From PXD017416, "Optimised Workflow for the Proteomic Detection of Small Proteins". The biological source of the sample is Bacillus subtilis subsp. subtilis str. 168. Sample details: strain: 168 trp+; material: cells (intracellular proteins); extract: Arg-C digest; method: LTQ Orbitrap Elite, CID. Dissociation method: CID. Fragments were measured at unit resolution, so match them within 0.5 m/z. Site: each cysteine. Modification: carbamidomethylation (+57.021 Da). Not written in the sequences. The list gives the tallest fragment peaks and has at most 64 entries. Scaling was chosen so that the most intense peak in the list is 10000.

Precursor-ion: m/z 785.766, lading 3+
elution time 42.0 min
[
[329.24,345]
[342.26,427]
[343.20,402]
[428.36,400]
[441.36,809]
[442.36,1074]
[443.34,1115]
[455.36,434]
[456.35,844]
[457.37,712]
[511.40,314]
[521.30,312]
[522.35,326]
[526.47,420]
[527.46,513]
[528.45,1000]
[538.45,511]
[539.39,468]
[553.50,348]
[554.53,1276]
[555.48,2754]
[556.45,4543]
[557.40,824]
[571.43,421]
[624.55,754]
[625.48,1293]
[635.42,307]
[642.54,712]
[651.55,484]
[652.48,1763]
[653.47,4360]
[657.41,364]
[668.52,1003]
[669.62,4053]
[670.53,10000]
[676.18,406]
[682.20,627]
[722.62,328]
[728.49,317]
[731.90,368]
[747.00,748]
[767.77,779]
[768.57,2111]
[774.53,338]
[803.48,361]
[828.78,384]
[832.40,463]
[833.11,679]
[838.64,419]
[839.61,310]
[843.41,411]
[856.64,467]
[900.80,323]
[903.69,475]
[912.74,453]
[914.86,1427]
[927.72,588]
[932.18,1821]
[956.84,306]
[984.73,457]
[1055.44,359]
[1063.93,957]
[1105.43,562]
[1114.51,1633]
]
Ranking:
1) KTANIGDVIVCTVKQATPGGVVK, probability 0.99
Matched intensity: 21%
Bonds covered: 8 of 22
Measured neutral mass: 2354.276 Da
Order not fixed by the main ion series: A3-I5, G6-I9, V10-V13, K14-Q15, P18-K23
Assignments: y6 = 556.45; y7 = 657.41; y8 = 728.49; y10 = 984.73; y14²⁺ = 722.62; y18²⁺ = 914.86; y21²⁺ = 1063.93; y22²⁺ = 1114.51; b5 = 528.45; y5-H2O = 441.36; y5-NH3 = 442.36; y6 13C = 557.40